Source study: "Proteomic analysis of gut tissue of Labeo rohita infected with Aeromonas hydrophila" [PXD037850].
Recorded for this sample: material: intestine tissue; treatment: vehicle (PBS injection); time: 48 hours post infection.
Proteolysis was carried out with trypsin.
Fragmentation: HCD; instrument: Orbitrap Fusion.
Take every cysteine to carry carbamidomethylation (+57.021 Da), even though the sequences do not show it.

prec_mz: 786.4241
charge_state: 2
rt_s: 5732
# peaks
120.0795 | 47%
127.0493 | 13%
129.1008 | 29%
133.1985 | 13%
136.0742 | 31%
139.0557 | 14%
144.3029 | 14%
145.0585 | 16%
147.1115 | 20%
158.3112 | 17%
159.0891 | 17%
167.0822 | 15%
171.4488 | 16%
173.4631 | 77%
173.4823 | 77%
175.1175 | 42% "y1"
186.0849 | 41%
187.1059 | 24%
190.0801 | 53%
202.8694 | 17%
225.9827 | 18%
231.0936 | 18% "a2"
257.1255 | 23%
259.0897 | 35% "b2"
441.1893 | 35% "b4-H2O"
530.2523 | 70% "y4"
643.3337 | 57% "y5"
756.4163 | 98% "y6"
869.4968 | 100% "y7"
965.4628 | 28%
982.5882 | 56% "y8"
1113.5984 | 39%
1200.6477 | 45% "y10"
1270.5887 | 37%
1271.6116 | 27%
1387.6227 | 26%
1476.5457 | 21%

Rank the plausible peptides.
EELSMLILLPEER
ID confidence: very strong

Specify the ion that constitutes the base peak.
The ion y7 accounts for m/z 869.4968: the last 7 residues (ILLPEER), charge 1+.

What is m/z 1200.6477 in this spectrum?
It is y10 at m/z 1200.6477: the last 10 residues (SMLILLPEER), charge 1+.

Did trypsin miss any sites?
Missed sites: 0.